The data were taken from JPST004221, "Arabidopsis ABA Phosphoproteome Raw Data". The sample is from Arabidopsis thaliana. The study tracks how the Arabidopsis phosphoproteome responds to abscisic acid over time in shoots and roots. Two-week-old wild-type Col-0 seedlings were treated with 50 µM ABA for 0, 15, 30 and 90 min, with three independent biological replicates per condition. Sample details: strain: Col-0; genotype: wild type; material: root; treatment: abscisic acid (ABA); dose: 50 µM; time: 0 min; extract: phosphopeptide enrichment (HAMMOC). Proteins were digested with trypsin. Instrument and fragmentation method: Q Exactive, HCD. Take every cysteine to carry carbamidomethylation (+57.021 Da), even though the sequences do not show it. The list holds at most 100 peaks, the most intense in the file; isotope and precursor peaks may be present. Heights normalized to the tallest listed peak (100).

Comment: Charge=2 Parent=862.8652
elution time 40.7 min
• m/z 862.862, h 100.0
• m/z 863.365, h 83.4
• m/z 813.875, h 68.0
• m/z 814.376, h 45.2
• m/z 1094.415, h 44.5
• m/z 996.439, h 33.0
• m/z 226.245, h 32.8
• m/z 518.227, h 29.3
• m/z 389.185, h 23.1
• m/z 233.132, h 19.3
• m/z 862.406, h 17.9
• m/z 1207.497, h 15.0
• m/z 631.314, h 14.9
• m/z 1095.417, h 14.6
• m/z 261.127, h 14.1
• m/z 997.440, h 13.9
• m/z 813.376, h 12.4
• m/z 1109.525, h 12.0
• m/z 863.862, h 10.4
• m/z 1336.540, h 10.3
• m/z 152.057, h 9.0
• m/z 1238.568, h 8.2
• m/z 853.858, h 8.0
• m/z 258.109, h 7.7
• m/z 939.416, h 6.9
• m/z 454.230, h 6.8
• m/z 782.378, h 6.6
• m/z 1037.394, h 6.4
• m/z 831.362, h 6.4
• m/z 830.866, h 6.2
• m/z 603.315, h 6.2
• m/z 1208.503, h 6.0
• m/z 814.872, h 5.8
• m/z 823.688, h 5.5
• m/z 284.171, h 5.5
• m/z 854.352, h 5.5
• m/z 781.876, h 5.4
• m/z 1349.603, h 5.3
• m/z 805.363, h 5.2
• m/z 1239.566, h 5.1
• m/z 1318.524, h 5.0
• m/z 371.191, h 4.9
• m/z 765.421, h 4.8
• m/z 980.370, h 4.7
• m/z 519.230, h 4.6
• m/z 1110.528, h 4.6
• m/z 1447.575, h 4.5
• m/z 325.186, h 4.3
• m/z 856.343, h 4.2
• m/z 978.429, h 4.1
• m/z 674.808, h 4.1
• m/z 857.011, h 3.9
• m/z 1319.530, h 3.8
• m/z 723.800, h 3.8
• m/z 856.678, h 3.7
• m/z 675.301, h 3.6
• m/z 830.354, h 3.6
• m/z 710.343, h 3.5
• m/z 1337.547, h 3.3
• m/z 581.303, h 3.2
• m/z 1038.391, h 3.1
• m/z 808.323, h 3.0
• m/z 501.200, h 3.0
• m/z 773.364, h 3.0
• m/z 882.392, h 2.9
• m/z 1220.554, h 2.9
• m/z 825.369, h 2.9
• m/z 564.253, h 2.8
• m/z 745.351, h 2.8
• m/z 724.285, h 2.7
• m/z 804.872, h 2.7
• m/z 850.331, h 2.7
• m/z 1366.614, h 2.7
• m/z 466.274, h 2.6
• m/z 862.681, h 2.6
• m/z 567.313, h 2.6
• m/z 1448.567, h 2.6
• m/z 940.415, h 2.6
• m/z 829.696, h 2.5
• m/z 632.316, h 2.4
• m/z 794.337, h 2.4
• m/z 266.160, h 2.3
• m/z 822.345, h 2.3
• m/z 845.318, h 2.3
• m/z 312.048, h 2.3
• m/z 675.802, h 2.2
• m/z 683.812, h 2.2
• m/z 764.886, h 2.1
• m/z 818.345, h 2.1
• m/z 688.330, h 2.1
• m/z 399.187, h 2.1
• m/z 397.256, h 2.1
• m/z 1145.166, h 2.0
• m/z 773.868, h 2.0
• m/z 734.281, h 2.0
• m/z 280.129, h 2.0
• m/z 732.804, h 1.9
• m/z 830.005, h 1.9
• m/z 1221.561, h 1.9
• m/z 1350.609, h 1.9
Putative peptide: M[Oxidation]LQEIGGGDEDS[Phospho]LHK - 99%
Precursor mass error: +2.0 ppm; Share of listed intensity explained: 80%; Observed mass: 1723.716 Da; Residues whose order the peaks leave open: M1-L2, G8-D9, E10-D11, H14-K15
Ions assigned: 862.862 (prec++) | 863.365 (prec++ iso1) | 813.875 (prec-H3PO4++) | 814.376 (prec-H3PO4++ iso1) | 1094.415 (y10) | 996.439 (y10-H3PO4) | 518.227 (b4) | 389.185 (b3) | 233.132 (a2) | 1207.497 (y11) | 631.314 (b5) | 1095.417 (y10 iso1) | 261.127 (b2) | 997.440 (y10-H3PO4 iso1) | 1109.525 (y11-H3PO4) | 863.862 (prec++ iso2) | 1336.540 (y12) | 1238.568 (y12-H3PO4) | 853.858 (prec-H2O++) | 258.109 (int QE) | 939.416 (y9-H3PO4) | 454.230 (b4-CH4SO) | 1037.394 (y9) | 831.362 (prec-CH4SO++ iso1) | 830.866 (prec-CH4SO++) | 603.315 (a5) | 1208.503 (y11 iso1) | 814.872 (prec-H3PO4++ iso2) | 284.171 (y2) | 854.352 (prec-H2O++ iso1) | 1239.566 (y12-H3PO4 iso1) | 1318.524 (y12-H2O) | 371.191 (int LQE) | 980.370 (y8) | 519.230 (b4 iso1) | 1110.528 (y11-H3PO4 iso1) | 1447.575 (y13-NH3) | 325.186 (b3-CH4SO) | 1319.530 (y12-H2O iso1) | 723.800 (y13-H2O++) | 710.343 (y6-H3PO4) | 1337.547 (y12 iso1) | 581.303 (y5-H3PO4) | 1038.391 (y9 iso1) | 808.323 (y6) | 501.200 (b4-NH3) | 882.392 (y8-H3PO4) | 825.369 (y7-H3PO4) | 564.253 (y4) | 745.351 (b7) | 724.285 (y13-NH3++) | 1366.614 (y13-H3PO4) | 466.274 (y4-H3PO4) | 567.313 (b5-CH4SO) | 1448.567 (y13-NH3 iso1) | 940.415 (y9-H3PO4 iso1) | 632.316 (b5 iso1) | 266.160 (y2-H2O) | 683.812 (y13-H3PO4++) | 688.330 (b6) | 397.256 (y3) | 732.804 (y13++)